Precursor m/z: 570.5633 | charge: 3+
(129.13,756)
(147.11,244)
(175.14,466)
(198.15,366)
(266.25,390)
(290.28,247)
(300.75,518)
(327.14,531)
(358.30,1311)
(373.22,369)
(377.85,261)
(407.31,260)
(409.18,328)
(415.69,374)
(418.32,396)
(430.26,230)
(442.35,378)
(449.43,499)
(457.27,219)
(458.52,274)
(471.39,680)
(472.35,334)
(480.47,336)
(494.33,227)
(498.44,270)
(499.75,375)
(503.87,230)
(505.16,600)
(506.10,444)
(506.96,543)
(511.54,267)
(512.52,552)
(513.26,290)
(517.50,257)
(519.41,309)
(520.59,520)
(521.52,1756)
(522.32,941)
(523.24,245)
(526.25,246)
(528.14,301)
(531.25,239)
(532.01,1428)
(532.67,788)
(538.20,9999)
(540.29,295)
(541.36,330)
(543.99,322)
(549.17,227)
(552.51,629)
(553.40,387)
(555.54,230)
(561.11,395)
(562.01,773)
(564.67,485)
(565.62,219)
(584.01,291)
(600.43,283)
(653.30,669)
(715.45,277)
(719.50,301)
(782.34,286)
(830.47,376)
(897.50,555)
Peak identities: 175.14 (y1), 418.32 (y3), 407.31 (y6^2+), 409.18 (b3), 653.30 (b5), 782.34 (b6), 600.43 (y5-H3PO4), 300.75 (y5-H3PO4^2+), 715.45 (y6-H3PO4), 358.30 (y6-H3PO4^2+), 830.47 (y7-H3PO4), 415.69 (y7-H3PO4^2+), 541.36 (b9-H3PO4^2+), 719.50 (b12-H3PO4^2+), 129.13 (a1), 538.20 (parent-H3PO4^3+)
Proposed sequence: RHDEDEDDS(+79.97)LKDR
ID confidence: 0.99
Formula: C63H101N22O32P
Precursor mass error: -0.5 ppm
Backbone bonds with an ion: 6 of 12
From protein: Protein furry homolog-like (FRYL, O94915)
Position in protein: 1329-1341
Protein's organism: Homo sapiens

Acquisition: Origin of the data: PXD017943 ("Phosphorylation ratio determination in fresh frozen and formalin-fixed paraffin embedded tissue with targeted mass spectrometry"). organism=Homo sapiens. Experimental condition: material: fresh frozen brain tissue; clinical group: normal brain. Instrument | Orbitrap Fusion Lumos. Fragment tolerance: 0.5 m/z.